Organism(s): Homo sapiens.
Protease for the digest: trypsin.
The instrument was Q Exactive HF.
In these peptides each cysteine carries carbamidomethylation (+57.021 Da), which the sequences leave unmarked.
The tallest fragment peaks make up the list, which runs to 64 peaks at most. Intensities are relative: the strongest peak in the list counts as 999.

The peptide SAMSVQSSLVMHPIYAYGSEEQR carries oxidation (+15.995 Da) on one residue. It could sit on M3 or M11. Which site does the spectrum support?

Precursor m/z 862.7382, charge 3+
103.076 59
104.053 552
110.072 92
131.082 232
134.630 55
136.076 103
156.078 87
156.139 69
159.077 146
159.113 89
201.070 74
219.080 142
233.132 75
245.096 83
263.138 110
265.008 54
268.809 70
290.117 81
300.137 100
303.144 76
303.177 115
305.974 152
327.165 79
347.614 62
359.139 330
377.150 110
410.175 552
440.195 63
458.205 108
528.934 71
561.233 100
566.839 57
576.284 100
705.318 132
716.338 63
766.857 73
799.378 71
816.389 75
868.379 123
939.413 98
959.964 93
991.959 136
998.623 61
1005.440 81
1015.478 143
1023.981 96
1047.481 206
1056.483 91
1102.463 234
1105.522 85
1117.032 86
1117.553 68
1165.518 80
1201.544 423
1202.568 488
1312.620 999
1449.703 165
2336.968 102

Site assignment: M11 (SAMSVQSSLVM[Oxidation]HPIYAYGSEEQR). The evidence from b4 at 377.150, y17^2 at 991.959 and y19^2 at 1105.522 fits M11 and not M3.

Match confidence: very high
Marked peaks:
- y11, 1312.620
- M immonium, 104.053
- b4-H2O, 359.139
- a2, 131.082
- y18-NH3^2, 1047.481
- b2, 159.077
- int(MS), 219.080
- y17^2, 991.959
- y6, 705.318
- y7, 868.379
- y2, 303.177
- b4, 377.150
- b5-H2O, 458.205
- Y immonium, 136.076
- y8, 939.413
- y17-CH4SO^2, 959.964
- H immonium, 110.072
- y19^2, 1105.522
- b3, 290.117
- int(MS-H2O), 201.070
- y12-H2O^2, 716.338